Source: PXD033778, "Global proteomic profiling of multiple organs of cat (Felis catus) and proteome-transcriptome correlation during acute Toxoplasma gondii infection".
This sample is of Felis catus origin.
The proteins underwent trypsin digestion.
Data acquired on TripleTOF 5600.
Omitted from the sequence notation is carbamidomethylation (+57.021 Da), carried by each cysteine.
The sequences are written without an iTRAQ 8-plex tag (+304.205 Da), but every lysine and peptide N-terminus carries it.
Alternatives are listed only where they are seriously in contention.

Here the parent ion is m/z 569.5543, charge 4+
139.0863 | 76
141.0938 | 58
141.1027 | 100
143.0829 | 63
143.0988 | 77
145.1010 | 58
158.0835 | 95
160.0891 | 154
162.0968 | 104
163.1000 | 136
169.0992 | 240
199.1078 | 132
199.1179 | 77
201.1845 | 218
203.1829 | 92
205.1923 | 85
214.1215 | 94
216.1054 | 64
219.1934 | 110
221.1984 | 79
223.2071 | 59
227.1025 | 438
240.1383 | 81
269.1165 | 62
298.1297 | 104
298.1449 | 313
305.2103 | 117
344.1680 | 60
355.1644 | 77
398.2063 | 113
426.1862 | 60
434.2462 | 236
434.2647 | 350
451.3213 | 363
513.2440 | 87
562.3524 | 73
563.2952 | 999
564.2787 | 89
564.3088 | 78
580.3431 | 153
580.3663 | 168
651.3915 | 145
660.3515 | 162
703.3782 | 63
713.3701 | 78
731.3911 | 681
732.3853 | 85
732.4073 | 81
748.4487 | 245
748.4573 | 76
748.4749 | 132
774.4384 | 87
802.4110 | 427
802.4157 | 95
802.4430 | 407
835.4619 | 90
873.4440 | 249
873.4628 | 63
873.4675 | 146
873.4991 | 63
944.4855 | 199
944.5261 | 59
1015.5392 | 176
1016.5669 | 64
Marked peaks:
| m/z | ion |
|---|---|
| 451.3213 | y1+ |
| 580.3663 | y2+ |
| 651.3915 | y3+ |
| 748.4487 | y4+ |
| 563.2952 | b2+ |
| 660.3515 | b3+ |
| 731.3911 | b4+ |
| 802.4157 | b5+ |
| 873.4628 | b6+ |
| 944.4855 | b7+ |
| 1015.5392 | b8+ |
| 562.3524 | y2-H2O+ |
| 1016.5669 | y8-H2O+ |
| 713.3701 | b4-H2O+ |
| 355.1644 | internal PEAG |
| 305.2103 | whole tag |
What it could be:
1) EEPAAAAAPEAGASPAEK (99%)
Monoisotopic mass: 2274.1953 Da | Backbone bonds with an ion: 11 of 17 | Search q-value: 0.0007 | Observed mass: 2274.188 Da